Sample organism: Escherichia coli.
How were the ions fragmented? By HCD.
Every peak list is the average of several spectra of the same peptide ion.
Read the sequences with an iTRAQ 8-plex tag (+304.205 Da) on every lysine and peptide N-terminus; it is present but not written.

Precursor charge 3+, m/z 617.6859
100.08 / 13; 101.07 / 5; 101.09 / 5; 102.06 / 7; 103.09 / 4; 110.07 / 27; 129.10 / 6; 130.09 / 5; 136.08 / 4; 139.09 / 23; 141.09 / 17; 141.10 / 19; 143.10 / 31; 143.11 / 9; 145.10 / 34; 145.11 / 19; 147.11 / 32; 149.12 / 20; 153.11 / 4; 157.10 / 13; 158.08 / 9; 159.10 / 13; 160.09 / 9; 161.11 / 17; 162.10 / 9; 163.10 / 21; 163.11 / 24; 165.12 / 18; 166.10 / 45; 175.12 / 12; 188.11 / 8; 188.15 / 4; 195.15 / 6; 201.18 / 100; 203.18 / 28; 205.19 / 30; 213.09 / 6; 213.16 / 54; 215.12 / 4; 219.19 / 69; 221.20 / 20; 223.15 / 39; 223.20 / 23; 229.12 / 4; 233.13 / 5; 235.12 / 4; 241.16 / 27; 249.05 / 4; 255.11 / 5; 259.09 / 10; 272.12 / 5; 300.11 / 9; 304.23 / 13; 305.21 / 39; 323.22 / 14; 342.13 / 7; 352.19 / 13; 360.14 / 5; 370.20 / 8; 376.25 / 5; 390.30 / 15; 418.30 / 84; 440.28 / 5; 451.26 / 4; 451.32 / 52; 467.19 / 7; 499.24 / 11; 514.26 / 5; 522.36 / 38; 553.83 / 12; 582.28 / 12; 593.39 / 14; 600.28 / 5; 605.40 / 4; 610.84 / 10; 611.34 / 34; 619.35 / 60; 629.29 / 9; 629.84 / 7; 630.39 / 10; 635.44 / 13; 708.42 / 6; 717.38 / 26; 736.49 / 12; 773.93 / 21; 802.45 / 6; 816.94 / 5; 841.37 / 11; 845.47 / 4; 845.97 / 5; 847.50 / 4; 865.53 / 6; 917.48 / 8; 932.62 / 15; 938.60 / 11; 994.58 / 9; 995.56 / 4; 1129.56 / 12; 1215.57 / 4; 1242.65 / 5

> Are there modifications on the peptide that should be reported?
No.

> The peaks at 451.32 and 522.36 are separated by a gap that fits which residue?
The observed gap, 71.04, agrees with the residue mass of alanine (A), 71.04.

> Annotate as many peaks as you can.
ion	m/z
b1	418.30
y1	451.32
intact tag	305.21
y2	522.36
y8(2+)	611.34
y10(2+)	717.38
a1	390.30
y3	593.39
y7(2+)	553.83
b3	630.39
b8(2+)	629.84
imm. E	102.06
y4	708.42
b5(2+)	451.26

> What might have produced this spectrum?
IPDDRIEDAAK
Match probability: 99%

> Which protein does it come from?
Thioredoxin 2 (trxC, P0AGG4), residues 14 to 24.

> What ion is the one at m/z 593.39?
Ion y3 is the peak at m/z 593.39: the last 3 residues (AAK), charge 1+.